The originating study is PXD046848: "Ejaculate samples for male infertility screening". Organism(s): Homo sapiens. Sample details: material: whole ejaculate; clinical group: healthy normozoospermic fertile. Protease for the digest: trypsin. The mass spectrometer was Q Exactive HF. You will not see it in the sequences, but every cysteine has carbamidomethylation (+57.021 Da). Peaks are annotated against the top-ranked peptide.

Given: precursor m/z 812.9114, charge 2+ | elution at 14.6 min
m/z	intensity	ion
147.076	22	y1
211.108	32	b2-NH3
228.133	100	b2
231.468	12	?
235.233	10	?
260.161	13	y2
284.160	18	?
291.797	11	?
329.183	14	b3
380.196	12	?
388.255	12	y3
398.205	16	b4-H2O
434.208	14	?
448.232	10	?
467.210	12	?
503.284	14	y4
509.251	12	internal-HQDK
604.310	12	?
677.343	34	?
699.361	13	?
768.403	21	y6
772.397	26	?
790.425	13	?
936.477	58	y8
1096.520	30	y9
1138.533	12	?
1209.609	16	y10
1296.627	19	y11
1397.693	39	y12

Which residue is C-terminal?
Glutamine, symbol Q.

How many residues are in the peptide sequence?
14 residues in total.

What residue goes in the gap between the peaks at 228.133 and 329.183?
Observed difference: 101.050. Matching residue: threonine (T). Residue mass: 101.048.

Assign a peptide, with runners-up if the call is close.
VQTSLCPAHQDKLQ
Confidence: near certain, 99%

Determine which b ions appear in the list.
b2 and b3.